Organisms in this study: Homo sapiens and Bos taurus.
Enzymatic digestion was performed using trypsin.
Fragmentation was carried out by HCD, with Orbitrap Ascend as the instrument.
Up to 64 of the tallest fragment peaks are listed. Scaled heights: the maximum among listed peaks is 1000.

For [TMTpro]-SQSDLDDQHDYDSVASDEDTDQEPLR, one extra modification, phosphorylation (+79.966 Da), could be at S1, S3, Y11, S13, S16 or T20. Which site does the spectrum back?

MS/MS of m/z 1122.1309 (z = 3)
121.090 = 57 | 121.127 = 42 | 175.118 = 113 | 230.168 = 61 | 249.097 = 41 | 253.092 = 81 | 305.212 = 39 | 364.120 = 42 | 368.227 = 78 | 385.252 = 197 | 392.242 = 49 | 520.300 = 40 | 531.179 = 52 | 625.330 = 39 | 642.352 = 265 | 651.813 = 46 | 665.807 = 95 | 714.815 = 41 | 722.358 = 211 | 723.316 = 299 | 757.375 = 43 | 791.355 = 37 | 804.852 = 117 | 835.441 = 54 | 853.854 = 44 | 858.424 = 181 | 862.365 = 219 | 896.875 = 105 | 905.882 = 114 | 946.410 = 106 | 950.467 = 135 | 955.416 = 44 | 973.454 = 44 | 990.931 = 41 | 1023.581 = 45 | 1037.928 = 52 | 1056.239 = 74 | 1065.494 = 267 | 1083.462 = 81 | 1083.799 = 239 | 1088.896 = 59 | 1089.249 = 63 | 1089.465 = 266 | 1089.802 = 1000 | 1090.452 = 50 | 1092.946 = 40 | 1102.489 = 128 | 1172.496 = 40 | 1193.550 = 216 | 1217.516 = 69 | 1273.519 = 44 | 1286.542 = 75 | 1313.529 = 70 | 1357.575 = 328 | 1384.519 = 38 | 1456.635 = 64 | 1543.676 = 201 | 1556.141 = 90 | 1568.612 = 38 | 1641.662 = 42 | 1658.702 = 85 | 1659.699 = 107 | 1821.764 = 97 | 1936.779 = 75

Site assignment: S16 ([TMTpro]-SQSDLDDQHDYDSVAS[Phospho]DEDTDQEPLR). Putting the modification on S16 matches b13++ at 905.882, b14++ at 955.416 and b15++ at 990.931; putting it on S13 does not. The signal assigned to y7 at 858.424, y9 at 1102.489 and y10 at 1217.516 is compatible with S16 and not with T20. Modification at S16 explains b11++ at 804.852, b12++ at 862.365 and b13++ at 905.882; modification at Y11 does not.

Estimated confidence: 99%
Marked peaks: parent-H3PO4+++ isotope (1089.802), y12-H3PO4 (1357.575), b10++ (723.316), b7 (1065.494), parent-H3PO4+++ (1089.465), y5 (642.352), b12++ (862.365), b8 (1193.550), b4 (722.358), y14-H3PO4 (1543.676), y3 (385.252), y7 (858.424), b6 (950.467), y9 (1102.489), b11++ (804.852), b13++ (905.882), y1 (175.118), y15-H3PO4 isotope (1659.699), b14-H2O++ (946.410), b13-H2O++ (896.875), y16-H3PO4 (1821.764), b9++ (665.807), y15-H3PO4 (1658.702), int HD (253.092), y3-NH3 (368.227), y17-H3PO4 (1936.779), y11-H3PO4 (1286.542), y10 (1217.516), y13-H3PO4 (1456.635), b5 (835.441), int HDYD (531.179), b1 (392.242), b12-NH3++ (853.854), b14++ (955.416), y8 (973.454), y6 (757.375), y14 (1641.662), b15++ (990.931), b2 (520.300), tag ion (305.212), y5-NH3 (625.330), y11 (1384.519)